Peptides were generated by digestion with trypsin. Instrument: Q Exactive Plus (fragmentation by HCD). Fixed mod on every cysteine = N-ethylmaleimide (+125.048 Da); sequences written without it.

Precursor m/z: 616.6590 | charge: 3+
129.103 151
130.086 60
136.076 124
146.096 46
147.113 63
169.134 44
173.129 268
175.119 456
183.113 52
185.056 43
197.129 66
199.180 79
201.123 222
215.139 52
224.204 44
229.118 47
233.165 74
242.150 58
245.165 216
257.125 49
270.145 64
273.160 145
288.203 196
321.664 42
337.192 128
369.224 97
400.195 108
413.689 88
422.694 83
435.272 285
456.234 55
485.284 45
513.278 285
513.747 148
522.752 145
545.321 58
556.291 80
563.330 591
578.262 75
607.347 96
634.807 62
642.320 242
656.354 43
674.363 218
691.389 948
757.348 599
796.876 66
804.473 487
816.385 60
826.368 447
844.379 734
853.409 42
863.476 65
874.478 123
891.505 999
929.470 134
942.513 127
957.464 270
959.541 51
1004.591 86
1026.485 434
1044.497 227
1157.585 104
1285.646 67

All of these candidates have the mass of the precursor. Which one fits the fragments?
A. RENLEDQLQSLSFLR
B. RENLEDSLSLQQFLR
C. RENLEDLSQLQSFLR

It is B, RENLEDSLSLQQFLR. Tally of matched b and y ions: 8 for A, 20 for B and 10 for C.

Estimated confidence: very high
Interpreted peaks: y1 (175.119), y2 (288.203), y3 (435.272), y4 (563.330), y5 (691.389), y6 (804.473), y7 (891.505), y8 (1004.591), b3 (400.195), b4 (513.278), b5 (642.320), b5^2+ (321.664), b6 (757.348), b7 (844.379), b7^2+ (422.694), b8 (957.464), b9 (1044.497), b9^2+ (522.752), b10 (1157.585), b11 (1285.646), y4-H2O (545.321), y5-NH3 (674.363), y7-NH3 (874.478), b7-H2O (826.368), b7-H2O^2+ (413.689), b9-H2O (1026.485), b9-H2O^2+ (513.747), b11-NH3^2+ (634.807), a4 (485.284), a7 (816.385), a8 (929.470), SL-CO internal (173.129), SL-H2O internal (183.113), SL internal (201.123), LQ internal (242.150), QQ internal (257.125)